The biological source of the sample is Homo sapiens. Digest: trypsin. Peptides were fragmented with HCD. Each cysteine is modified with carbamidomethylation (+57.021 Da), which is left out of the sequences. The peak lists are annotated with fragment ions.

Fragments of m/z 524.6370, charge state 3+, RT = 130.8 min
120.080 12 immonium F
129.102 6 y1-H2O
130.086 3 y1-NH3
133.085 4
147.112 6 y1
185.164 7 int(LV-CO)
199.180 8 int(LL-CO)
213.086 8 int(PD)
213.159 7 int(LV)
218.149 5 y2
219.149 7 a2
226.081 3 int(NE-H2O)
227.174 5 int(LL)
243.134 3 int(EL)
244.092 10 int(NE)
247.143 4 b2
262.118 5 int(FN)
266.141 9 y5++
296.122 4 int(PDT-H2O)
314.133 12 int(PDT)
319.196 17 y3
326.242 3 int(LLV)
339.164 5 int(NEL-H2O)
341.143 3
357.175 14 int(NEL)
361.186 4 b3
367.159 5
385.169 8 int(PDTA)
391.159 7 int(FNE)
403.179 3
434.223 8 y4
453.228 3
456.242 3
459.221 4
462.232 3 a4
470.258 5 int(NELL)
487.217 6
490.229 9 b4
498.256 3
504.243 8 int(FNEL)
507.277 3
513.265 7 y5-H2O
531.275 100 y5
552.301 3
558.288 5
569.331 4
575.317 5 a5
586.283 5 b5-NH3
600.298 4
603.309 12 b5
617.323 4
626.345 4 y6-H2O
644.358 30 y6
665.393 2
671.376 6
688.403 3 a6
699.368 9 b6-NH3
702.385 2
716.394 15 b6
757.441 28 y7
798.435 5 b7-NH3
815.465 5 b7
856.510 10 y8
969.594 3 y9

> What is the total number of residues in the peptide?
Length: 14 residues.

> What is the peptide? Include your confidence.
VFNELLVLLPDTAK
Chance of being right: 99%

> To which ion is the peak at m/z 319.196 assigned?
The m/z 319.196 peak is y3, meaning the last 3 residues (TAK), charge 1+.